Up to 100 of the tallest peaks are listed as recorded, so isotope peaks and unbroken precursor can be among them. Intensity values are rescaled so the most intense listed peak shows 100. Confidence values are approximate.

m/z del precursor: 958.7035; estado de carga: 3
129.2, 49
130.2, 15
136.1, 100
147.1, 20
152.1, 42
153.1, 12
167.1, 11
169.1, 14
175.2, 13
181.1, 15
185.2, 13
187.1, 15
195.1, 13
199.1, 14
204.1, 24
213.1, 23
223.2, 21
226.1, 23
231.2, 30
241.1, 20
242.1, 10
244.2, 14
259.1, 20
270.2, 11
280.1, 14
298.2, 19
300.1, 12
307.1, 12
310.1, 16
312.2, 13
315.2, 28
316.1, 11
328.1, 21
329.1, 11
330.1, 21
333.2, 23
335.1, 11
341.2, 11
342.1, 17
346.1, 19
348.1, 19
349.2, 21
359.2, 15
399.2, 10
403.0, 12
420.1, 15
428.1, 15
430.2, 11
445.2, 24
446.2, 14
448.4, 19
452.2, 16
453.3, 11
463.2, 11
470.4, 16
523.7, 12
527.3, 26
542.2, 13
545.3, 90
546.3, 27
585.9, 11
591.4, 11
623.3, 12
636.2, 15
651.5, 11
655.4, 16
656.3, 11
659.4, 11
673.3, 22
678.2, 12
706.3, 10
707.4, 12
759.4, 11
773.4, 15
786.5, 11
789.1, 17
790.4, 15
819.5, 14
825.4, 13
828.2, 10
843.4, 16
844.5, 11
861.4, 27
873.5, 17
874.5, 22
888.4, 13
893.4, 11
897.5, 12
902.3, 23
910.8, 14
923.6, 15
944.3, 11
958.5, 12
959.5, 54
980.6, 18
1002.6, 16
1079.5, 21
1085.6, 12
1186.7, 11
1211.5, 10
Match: EESYES[Phospho]S[Phospho]GEHESLTM[Oxidation]ESLKPDEGK (0.50) or EESYES[Phospho]SGEHES[Phospho]LTM[Oxidation]ESLKPDEGK (0.10) or EESYES[Phospho]SGEHESLT[Phospho]M[Oxidation]ESLKPDEGK (0.05) or EESYESSGEHES[Phospho]LT[Phospho]M[Oxidation]ESLKPDEGK (0.05)
Matched peaks for the first candidate: y1 +K at 147.1; y2 +G at 204.1; y3 +E at 333.2; y5 +PD at 545.3; y6 +K at 673.3; y7 +L at 786.5; y8 +S at 873.5; y9 +E at 1002.6; y14(2+) at 790.4; y16(2+) +EH at 923.6; b2 +EE at 259.1; b3 +S at 346.1; y1-18 at 129.2; y2-17 at 187.1; y4-18 at 430.2; b2-18 at 241.1; b3-18 at 328.1; a2 at 231.2; Imm-Y at 136.1; y5+i at 546.3

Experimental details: The sample was obtained from Mus musculus. The mass spectrometer was Orbitrap Fusion Lumos. MS2 resolution: low (0.5 m/z tolerance).